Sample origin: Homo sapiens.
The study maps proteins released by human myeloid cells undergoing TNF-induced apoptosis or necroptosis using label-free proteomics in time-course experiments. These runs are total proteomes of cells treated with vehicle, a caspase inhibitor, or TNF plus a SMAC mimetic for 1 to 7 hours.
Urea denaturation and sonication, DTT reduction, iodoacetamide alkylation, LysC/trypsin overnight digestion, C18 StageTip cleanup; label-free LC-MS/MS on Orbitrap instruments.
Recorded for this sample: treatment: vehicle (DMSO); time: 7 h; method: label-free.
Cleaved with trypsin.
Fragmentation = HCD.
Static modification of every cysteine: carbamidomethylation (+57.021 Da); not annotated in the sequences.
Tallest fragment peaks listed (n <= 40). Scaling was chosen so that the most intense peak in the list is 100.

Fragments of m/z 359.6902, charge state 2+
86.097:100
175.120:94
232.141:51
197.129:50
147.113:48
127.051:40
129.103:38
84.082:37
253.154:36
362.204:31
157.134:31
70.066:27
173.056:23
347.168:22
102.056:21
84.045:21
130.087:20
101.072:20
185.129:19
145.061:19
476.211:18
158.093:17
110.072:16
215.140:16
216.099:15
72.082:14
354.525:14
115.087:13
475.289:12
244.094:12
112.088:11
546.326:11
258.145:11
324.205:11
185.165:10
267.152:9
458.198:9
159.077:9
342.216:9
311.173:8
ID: GDALSQK
Estimated confidence: fairly confident
Other contenders: none in contention
Mods: none
Chemical formula: C29H51N9O12
Precursor error: +0.2 ppm
Explained intensity: 42%
Backbone bonds with an ion: 4 of 6
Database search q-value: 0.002
Protein match: Ribosomal RNA processing protein 1 homolog A (RRP1, P56182)
Taxon: Homo sapiens
Precursor neutral mass: 717.366 Da
Order not fixed by the main ion series: G1-D2, S5-Q6
Fragment annotation:
- immonium Q-NH3, 84.045
- immonium K-NH3, 84.082
- immonium L/I, 86.097
- immonium Q, 101.072
- y1-H2O, 129.103
- y1-NH3, 130.087
- a2, 145.061
- y1, 147.113
- b2, 173.056
- a3, 216.099
- b3, 244.094
- y2-NH3, 258.145
- y3, 362.204
- y4, 475.289
- y5, 546.326